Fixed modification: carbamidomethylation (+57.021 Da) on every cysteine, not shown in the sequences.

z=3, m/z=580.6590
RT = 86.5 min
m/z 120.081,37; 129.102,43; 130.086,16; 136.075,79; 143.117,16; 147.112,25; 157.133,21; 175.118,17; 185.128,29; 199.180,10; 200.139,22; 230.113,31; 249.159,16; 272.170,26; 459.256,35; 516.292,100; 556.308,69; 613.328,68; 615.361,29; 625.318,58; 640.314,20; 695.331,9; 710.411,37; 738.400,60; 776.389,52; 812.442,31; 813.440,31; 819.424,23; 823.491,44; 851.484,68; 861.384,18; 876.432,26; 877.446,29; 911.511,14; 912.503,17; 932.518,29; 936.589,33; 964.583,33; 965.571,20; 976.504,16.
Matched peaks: y1+ +K (147.11), y5+ (459.26), y6+ +P (556.31), y7+ +G (613.33), y8+ +Y (776.39), b5+ (625.32), b6+ +I (738.40), b7+ +L (851.48), y1-H2O+ (129.10), y1-NH3+ (130.09), a6+ (710.41), a7+ (823.49), imm. Y (136.08)
Ranking:
* RPWQGILLYGPPGTGK [99%]
Elemental formula: C82H126N22O20
Error: +1.9 ppm
Bonds covered: 8 of 15
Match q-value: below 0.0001
Measured neutral mass: 1738.955 Da
Residues whose order the peaks leave open: R1-G5, P12-G15

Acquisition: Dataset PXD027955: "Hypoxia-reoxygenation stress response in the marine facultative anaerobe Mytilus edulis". Source organism: Mytilus edulis. Sample conditions: material: digestive gland mitochondria; extract: phosphoprotein enrichment; treatment: normoxic control. Proteins were proteolysed with trypsin. Instrument | Q Exactive.